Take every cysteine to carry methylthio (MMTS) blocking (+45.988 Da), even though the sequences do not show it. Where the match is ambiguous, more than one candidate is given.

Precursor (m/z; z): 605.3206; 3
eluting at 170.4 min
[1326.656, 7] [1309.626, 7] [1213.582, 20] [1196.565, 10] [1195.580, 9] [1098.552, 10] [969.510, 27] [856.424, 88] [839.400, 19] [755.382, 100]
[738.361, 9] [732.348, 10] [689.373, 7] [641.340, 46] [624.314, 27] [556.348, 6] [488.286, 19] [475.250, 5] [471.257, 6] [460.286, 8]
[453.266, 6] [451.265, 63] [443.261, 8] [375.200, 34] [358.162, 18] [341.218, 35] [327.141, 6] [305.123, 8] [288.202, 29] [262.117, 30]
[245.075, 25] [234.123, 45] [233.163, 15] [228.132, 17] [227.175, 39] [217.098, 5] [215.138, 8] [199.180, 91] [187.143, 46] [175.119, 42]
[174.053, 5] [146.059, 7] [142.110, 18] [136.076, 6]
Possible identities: {"LLNFIDELTNW(kyn)YIR": 0.90}
Theoretical neutral mass: 1812.9410 Da | Precursor mass error: -0.6 ppm | Bond coverage: 12 of 13 | Residues the ladder does not order: none
Fragment annotation:
| m/z | ion |
|---|---|
| 136.08 | imm. Y |
| 175.12 | y1 |
| 187.14 | int. LT-CO |
| 199.18 | a2 |
| 215.14 | int. LT |
| 227.18 | b2 |
| 228.13 | int. LN |
| 234.12 | int. NF-CO |
| 245.08 | int. DE |
| 262.12 | int. NF |
| 288.20 | y2 |
| 305.12 | int. NW(kyn) |
| 341.22 | b3 |
| 358.16 | int. IDE |
| 375.20 | int. LNF |
| 451.27 | y3 |
| 471.26 | b4-NH3 |
| 488.29 | b4 |
| 624.31 | y4-NH3 |
| 641.34 | y4 |
| 738.36 | y5-NH3 |
| 755.38 | y5 |
| 839.40 | y6-NH3 |
| 856.42 | y6 |
| 969.51 | y7 |
| 1098.55 | y8 |
| 1195.58 | y9-H2O |
| 1196.57 | y9-NH3 |
| 1213.58 | y9 |
| 1326.66 | y10 |

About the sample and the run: The sample is from Saccharomyces cerevisiae. The sample: material: whole cell lysate, affinity pulldown eluate; medium: YPD; time: mid-exponential phase. Protein cleavage by trypsin. The spectra were recorded on Q Exactive.